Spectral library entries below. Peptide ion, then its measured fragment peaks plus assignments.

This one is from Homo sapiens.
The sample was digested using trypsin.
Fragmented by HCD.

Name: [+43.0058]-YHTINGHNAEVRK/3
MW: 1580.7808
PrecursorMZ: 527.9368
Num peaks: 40
110.072 100 imm H
129.102 8 y1-H2O
136.076 22 imm Y
179.081 11 a1
187.144 11
239.114 6 internal HT
273.134 11
274.187 8
284.103 7
301.129 31
316.666 8
344.136 14 b2
402.282 15 y3
419.701 8
427.234 8 y7^2
453.241 13
453.574 14
459.244 22 y12^3
501.921 5
504.254 6 y9-NH3^2
507.596 9
507.929 11
512.766 12 y9^2
513.600 12
516.584 7
522.266 6 prec-NH3^3
523.262 8
531.324 9 y4
569.311 9 y10^2
588.310 12
602.364 21 y5
610.827 6 y11-H2O^2
611.323 10 y11-NH3^2
619.834 34 y11^2
688.364 6 y12^2
699.379 9 y6-NH3
716.404 37 y6
729.325 5 b6
910.490 6 y8
1024.531 7 y9
How sure: firm, 99%

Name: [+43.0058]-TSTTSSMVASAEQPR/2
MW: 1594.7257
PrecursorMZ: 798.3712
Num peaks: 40
145.061 10 b1
175.119 13 y1
185.092 15
214.082 13 b2-H2O
255.145 25 y2-NH3
272.124 9
272.172 44 y2
274.122 11
289.097 7
297.119 18
315.130 35 b3-H2O
333.141 10 b3
398.167 19
400.230 26 y3
407.080 7
416.178 70 b4-H2O
434.188 25 b4
485.201 11
503.210 15 b5-H2O
529.274 14 y4
554.223 9
572.232 30
590.242 23 b6-H2O
600.310 25 y5
606.260 19
640.772 8
661.334 9
687.343 51 y6
733.392 13
736.372 8
758.380 100 y7
857.448 81 y8
980.496 8
981.505 10
988.488 46 y9
1075.521 52 y10
1144.544 8 y11-H2O
1162.553 57 y11
1189.524 8
1263.598 29 y12
How sure: firm, 99%